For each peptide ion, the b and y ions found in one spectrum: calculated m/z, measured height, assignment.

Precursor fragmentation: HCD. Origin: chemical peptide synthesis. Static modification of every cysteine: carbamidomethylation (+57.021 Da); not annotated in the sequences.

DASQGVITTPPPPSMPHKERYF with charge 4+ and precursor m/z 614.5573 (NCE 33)
166.086 = 0.17 "y1"
187.071 = 0.23 "b2"
274.103 = 0.04 "b3"
329.150 = 0.01 "y2"
371.698 = 0.01 "y5²⁺"
402.162 = 0.03 "b4"
431.213 = 0.01 "y10³⁺"
459.183 = 0.07 "b5"
463.564 = 0.17 "y11³⁺"
485.251 = 0.06 "y3"
488.754 = 0.07 "y7²⁺"
495.915 = 0.26 "y12³⁺"
528.266 = 0.41 "y13³⁺"
554.274 = 0.02 "y8²⁺"
558.252 = 0.14 "b6"
597.790 = 0.03 "y9²⁺"
614.645 = 0.02 "b18³⁺"
646.316 = 0.32 "y10²⁺"
671.336 = 0.04 "b7"
694.843 = 1.00 "y11²⁺"
742.388 = 0.05 "y5"
743.369 = 0.62 "y12²⁺"
772.384 = 0.02 "b8"
791.895 = 0.40 "y13²⁺"
842.419 = 0.03 "y14²⁺"
873.431 = 0.04 "b9"
879.447 = 0.02 "y6"
976.500 = 0.12 "y7"
1091.559 = 0.03 "y19²⁺"
1194.572 = 0.01 "y9"
1291.625 = 0.05 "y10"
1388.678 = 0.04 "y11"

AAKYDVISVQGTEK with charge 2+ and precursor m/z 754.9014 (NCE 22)
143.081 = 0.03 "b2"
147.113 = 0.10 "y1"
271.176 = 0.33 "b3"
276.155 = 0.06 "y2"
377.203 = 0.03 "y3"
434.240 = 0.65 "b4"
549.267 = 0.33 "b5"
562.283 = 0.26 "y5"
648.335 = 0.53 "b6"
661.352 = 0.18 "y6"
683.864 = 1.00 "y12²⁺"
719.383 = 0.19 "y13²⁺"
748.384 = 0.96 "y7"
761.419 = 0.60 "b7"
848.451 = 0.12 "b8"
861.468 = 0.76 "y8"
947.520 = 0.11 "b9"
960.536 = 0.32 "y9"
1075.563 = 0.74 "y10"
1075.578 = 0.74 "b10"
1132.600 = 0.02 "b11"
1233.647 = 0.03 "b12"
1238.626 = 0.89 "y11"
1362.690 = 0.07 "b13"
1366.721 = 0.03 "y12"

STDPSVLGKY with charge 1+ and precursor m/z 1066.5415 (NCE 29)
182.081 = 0.01 "y1"
189.087 = 0.01 "b2"
304.114 = 0.09 "b3"
310.176 = 0.16 "y2"
367.198 = 0.28 "y3"
401.167 = 0.05 "b4"
480.282 = 0.50 "y4"
488.199 = 0.13 "b5"
579.350 = 0.11 "y5"
587.267 = 0.40 "b6"
666.382 = 0.04 "y6"
700.351 = 0.35 "b7"
757.373 = 0.13 "b8"
763.435 = 1.00 "y7"
878.462 = 0.05 "y8"
885.468 = 0.04 "b9"
979.509 = 0.01 "y9"

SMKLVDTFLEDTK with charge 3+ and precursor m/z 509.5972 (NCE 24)
147.113 = 0.16 "y1"
248.160 = 0.33 "y2"
303.161 = 0.15 "y5²⁺"
337.681 = 0.10 "b6²⁺"
363.187 = 0.07 "y3"
376.695 = 0.15 "y6²⁺"
388.205 = 0.07 "b7²⁺"
460.259 = 0.07 "b4"
492.230 = 0.62 "y4"
605.314 = 1.00 "y5"
654.856 = 0.12 "y11²⁺"
674.354 = 0.18 "b6"
752.383 = 0.26 "y6"
775.402 = 0.35 "b7"
853.430 = 0.11 "y7"
922.470 = 0.17 "b8"

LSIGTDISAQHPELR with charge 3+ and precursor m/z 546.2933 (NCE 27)
175.119 = 0.04 "y1"
201.123 = 0.30 "b2"
288.203 = 0.05 "y2"
371.229 = 0.03 "b4"
425.730 = 0.02 "y7²⁺"
469.246 = 0.11 "y8²⁺"
472.277 = 0.02 "b5"
514.298 = 0.22 "y4"
525.788 = 0.09 "y9²⁺"
583.302 = 0.13 "y10²⁺"
587.304 = 0.02 "b6"
633.826 = 0.21 "y11²⁺"
651.357 = 0.08 "y5"
662.336 = 1.00 "y12²⁺"
718.878 = 0.45 "y13²⁺"
762.394 = 0.37 "y14²⁺"
779.416 = 0.06 "y6"
850.453 = 0.06 "y7"
937.485 = 0.11 "y8"
1050.569 = 0.02 "y9"